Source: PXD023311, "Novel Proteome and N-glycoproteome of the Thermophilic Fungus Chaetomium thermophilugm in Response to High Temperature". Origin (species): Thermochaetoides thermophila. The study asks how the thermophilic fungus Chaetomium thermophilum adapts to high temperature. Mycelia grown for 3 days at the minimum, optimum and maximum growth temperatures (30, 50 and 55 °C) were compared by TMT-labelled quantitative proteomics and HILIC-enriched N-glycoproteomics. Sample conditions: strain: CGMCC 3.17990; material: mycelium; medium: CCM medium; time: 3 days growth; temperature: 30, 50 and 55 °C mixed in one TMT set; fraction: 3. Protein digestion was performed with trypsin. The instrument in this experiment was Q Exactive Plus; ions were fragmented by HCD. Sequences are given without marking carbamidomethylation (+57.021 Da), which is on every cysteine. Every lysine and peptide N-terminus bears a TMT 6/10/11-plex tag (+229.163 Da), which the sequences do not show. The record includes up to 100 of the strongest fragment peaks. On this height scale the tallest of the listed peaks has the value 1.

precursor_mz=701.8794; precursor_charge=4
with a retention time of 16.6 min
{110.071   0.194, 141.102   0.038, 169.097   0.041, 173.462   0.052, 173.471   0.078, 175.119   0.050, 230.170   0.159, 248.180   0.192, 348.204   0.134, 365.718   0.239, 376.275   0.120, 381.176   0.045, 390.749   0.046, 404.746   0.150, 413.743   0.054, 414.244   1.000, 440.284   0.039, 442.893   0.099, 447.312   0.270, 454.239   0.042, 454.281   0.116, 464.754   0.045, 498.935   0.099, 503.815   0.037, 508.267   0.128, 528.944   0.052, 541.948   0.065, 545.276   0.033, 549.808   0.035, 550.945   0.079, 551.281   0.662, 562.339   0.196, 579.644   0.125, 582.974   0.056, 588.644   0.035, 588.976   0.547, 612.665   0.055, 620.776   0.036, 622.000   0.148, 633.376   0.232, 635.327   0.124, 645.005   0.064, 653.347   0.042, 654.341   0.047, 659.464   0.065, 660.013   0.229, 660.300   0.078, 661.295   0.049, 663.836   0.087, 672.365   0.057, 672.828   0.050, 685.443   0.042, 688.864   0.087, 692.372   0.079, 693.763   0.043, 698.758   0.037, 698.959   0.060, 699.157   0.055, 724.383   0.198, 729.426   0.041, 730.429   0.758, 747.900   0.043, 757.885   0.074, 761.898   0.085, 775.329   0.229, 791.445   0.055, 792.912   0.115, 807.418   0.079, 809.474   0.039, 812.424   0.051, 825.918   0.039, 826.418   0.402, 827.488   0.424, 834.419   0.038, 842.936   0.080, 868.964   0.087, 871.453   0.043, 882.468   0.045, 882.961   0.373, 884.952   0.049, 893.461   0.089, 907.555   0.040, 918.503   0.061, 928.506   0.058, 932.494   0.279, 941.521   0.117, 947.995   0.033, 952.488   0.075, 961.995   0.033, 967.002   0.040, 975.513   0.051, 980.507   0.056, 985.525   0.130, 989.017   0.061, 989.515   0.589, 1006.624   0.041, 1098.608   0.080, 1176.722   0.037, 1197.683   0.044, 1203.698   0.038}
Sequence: EGEDDHKGPVELVNPPADAK
Probability correct: 99%
Mods: only the fixed ones
Elemental formula: C114[13C]12H201N28[15N]3O40
Theoretical neutral mass: 2803.4961 Da
Mass error: -2.7 ppm
Backbone bonds with an ion: 15 of 19
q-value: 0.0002
Order not fixed by the main ion series: E1-E3, H6-K7, P9-V10
Matched peaks: immonium H at 110.071, int. PA-CO at 141.102, int. PA at 169.097, intact tag at 230.170, y5^2 at 365.718, y1 at 376.275, int. PPAD at 381.176, y6^2 at 414.244, b8^3 at 442.893, y2 at 447.312, b10^3 at 508.267, b3 at 545.276, b11^3 at 551.281, y3 at 562.339, b12^3 at 588.976, b13^3 at 622.000, y4 at 633.376, b7^2 at 635.327, b14^3 at 660.013, b4 at 660.300, b8^2 at 663.836, y5 at 730.429, b10^2 at 761.898, b5 at 775.329, y6-H2O at 809.474, b11^2 at 826.418, y6 at 827.488, b12^2 at 882.961, b13^2 at 932.494, y7 at 941.521, b14-H2O^2 at 980.507, b14^2 at 989.515